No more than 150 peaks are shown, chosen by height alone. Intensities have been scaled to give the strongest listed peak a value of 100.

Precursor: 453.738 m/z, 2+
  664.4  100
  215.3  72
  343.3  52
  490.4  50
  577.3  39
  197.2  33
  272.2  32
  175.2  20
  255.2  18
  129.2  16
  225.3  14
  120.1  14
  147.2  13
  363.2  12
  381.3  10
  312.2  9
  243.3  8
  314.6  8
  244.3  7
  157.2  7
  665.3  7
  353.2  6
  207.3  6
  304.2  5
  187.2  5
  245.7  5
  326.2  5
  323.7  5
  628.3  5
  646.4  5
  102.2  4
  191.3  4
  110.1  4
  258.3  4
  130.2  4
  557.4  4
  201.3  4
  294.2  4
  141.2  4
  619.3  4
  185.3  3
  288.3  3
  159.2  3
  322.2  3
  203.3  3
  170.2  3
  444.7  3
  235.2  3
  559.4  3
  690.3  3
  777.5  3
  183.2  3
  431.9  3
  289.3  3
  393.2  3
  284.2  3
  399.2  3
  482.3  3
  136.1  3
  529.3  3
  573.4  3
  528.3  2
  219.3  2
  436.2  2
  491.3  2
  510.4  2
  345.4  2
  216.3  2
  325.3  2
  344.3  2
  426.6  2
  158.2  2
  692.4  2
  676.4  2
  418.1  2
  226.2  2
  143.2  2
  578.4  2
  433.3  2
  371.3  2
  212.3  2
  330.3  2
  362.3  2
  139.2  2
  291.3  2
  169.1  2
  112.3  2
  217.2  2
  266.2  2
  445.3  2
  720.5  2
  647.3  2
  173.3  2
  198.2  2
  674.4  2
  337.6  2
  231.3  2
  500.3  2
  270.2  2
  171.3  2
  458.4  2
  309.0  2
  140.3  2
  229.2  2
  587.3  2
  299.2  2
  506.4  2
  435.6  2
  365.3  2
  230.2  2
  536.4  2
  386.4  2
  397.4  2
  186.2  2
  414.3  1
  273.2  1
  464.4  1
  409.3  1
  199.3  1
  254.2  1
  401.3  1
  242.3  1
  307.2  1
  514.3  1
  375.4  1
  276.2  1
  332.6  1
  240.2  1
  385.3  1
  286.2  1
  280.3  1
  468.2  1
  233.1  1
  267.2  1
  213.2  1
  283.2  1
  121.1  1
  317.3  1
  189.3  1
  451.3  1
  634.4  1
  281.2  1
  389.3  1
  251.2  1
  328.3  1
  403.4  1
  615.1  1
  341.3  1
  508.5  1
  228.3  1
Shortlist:
1. ELSSFAPR [0.99]
Formula: C40H63N11O13
Bonds covered: 7 of 7
Species: Salmonella phage
Neutral mass: 905.461 Da
Residues the ladder does not order: none
Marked peaks: 175.2 y1, 272.2 y2, 343.3 y3, 490.4 y4, 577.3 y5, 664.4 y6, 777.5 y7, 243.3 b2, 157.2 y1-H2O, 255.2 y2-NH3, 326.2 y3-NH3, 559.4 y5-H2O, 646.4 y6-H2O, 225.3 b2-H2O, 312.2 b3-H2O, 399.2 b4-H2O, 102.2 a1, 215.3 a2, 120.1 immonium F, 491.3 y4 M+1, 578.4 y5 M+1, 647.3 y6-H2O M+1, 665.3 y6 M+1

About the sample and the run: Material from Salmonella phage SPN3US was analysed. Experimental condition: material: cells; medium: M9CA medium with glucose. Cleavage enzyme: trypsin. These spectra were measured on Orbitrap Fusion Lumos. The fragment scans are low resolution (about ±0.5 m/z).